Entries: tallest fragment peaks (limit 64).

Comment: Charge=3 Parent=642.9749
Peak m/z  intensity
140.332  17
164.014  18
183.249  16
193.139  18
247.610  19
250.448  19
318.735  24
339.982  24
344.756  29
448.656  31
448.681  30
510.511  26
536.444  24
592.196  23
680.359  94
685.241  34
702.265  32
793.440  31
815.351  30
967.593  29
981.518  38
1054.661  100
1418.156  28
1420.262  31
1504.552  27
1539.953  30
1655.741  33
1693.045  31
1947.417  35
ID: ENGGSQEIMSTLEAYGIK (0.90)
Molecular formula: C81H131N21O31S | Monoisotopic mass: 1925.9041 Da | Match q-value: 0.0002 | Residues whose order the peaks leave open: E1-E7, S10-T11, E13-K18
Identified fragments: 680.359 [y6] | 793.440 [y7] | 981.518 [y9] | 702.265 [b7] | 815.351 [b8] | 685.241 [b7-NH3]

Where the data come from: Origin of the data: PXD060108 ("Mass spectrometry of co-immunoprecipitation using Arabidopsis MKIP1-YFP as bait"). Source species: Arabidopsis thaliana. Conditions of this sample: strain: Col-0; extract: anti-YFP co-immunoprecipitate. The proteins were cleaved with trypsin. The mass spectrometer used for acquisition was Q Exactive. The peak lists were processed by MaxQuant, which moves fragments of known charge to their 1+ m/z.